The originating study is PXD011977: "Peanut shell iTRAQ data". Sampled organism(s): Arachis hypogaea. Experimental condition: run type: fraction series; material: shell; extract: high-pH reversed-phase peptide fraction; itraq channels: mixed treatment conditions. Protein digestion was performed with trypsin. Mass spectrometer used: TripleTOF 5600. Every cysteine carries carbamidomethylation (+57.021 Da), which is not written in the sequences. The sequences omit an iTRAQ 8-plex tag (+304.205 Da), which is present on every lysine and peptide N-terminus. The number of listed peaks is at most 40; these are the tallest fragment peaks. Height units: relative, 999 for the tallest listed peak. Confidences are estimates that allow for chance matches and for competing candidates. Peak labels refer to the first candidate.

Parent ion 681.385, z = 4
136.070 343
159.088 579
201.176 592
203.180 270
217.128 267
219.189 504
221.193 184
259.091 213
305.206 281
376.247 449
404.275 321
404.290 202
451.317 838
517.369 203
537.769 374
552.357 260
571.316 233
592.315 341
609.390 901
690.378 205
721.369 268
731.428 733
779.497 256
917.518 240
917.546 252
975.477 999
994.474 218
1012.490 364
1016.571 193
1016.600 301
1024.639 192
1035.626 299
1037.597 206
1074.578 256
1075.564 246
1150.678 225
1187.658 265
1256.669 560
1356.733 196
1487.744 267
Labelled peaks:
y1: 451.317
y2: 552.357
y3: 609.390
b2: 571.316
b5: 975.477
b6++: 537.769
b7: 1187.658
b8-H2O: 1256.669
b9-NH3: 1356.733
a3: 690.378
First choice: HEFEQVLSVNVIGPFLGTK (0.90)
Mods: only the fixed ones | Formula: C112[13C]14H200N30[15N]2O34 | Share of listed intensity explained: 34% | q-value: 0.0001 | Residues whose order the peaks leave open: H1-E2, F3-Q5, S8-L16